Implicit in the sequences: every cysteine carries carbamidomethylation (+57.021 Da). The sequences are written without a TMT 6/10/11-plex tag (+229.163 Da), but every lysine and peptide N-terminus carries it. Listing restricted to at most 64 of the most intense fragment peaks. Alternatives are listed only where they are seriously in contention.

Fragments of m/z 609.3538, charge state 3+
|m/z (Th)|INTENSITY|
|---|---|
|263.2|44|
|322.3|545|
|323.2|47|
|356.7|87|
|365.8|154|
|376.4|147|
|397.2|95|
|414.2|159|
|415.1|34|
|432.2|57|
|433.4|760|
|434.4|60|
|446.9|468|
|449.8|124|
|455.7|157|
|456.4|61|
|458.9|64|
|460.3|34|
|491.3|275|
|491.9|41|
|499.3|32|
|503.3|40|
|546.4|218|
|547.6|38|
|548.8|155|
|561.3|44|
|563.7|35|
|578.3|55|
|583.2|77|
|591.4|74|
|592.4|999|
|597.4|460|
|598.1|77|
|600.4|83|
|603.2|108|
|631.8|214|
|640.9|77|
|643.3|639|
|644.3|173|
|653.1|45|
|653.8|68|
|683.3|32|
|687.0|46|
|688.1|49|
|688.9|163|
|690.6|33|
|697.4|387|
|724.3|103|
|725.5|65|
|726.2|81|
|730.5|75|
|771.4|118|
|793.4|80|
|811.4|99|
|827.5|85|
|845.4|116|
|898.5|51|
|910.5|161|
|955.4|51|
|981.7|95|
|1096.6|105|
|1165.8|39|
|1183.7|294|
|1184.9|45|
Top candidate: AIFYSVADSPLGK
Reliability: 99%
PTMs: only the fixed ones
Formula: C80[13C]8H138N16[15N]2O23
Precursor error: +0.2 ppm
Matched intensity: 76%
Backbone bonds with an ion: 11 of 12
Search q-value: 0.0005
Source protein: ornithine carbamoyltransferase (PAPYR_1385, A0ABQ8UXT3)
Residues: 68-80
Protein's organism: Paratrimastix pyriformis
Fragment annotation: 376.4: y1, 433.4: y2, 546.4: y3, 643.3: y4, 322.3: y4++, 730.5: y5, 365.8: y5++, 845.4: y6, 458.9: y7++, 414.2: b2, 561.3: b3, 724.3: b4, 811.4: b5, 910.5: b6, 455.7: b6++, 981.7: b7, 491.3: b7++, 1096.6: b8, 548.8: b8++, 1183.7: b9, 592.4: b9++, 640.9: b10++, 697.4: b11++, 726.2: b12++, 898.5: y7-H2O, 449.8: y7-H2O++, 793.4: b5-H2O, 446.9: b6-H2O++, 631.8: b10-H2O++, 415.1: b2 isotope, 434.4: y2 isotope, 547.6: y3 isotope, 644.3: y4 isotope, 1184.9: b9 isotope

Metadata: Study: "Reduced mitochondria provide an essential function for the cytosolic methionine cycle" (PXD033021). Biological source: Paratrimastix pyriformis. The sample: material: cells; tmt channels: differential centrifugation subcellular fractions (LOPIT). The protease here was trypsin. Instrument and fragmentation method: Orbitrap Fusion, CID. Low-resolution MS/MS; allow 0.5 m/z on fragment masses.